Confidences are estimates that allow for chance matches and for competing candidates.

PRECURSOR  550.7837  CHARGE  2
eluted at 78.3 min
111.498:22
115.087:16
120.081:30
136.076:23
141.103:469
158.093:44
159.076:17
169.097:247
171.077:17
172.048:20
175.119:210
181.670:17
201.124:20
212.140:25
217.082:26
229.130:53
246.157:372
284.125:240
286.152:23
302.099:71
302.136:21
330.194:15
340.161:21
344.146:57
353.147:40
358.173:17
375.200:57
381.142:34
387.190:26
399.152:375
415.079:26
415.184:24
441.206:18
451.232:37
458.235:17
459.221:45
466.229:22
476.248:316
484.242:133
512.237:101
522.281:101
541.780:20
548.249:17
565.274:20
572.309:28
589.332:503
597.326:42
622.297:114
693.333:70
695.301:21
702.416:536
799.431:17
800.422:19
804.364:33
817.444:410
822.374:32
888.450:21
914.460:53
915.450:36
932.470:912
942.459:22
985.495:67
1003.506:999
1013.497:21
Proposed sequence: PADDLLTEAR, 0.99
Chemical formula: C46H77N13O18
Share of listed intensity explained: 87%
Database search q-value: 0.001
Source protein: Probable enoyl-CoA hydratase EchA8 (echA8, P9WNN9)
Position in protein: 181-190
Organism: Mycobacterium tuberculosis
Measured neutral mass: 1099.553 Da
Termini: one end was not made by the enzyme
Stretches of unproven order: none
Ions assigned: 1003.506: y9, 932.470: y8, 702.416: y6, 589.332: y5, 141.103: a2, 817.444: y7, 399.152: b4, 246.157: y2, 476.248: y4, 169.097: b2, 284.125: b3, 175.119: y1, 484.242: a5, 512.237: b5, 302.099: int(ADD), 985.495: y9-H2O, 375.200: y3, 344.146: int(DDL), 229.130: y2-NH3, 914.460: y8-H2O, 459.221: y4-NH3, 158.093: y1-NH3, 915.450: y8-NH3, 381.142: b4-H2O, 572.309: y5-NH3, 415.184: int(ADDL), 302.136: int(TEA), 541.780: precursor-H2O 2+, 800.422: y7-NH3, 358.173: y3-NH3, 458.235: y4-H2O, 799.431: y7-H2O

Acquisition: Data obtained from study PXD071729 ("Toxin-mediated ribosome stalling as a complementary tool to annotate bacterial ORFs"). Source organism: Mycobacterium tuberculosis H37Rv. Cleaved with trypsin. Measurements were performed with Orbitrap Eclipse as the instrument.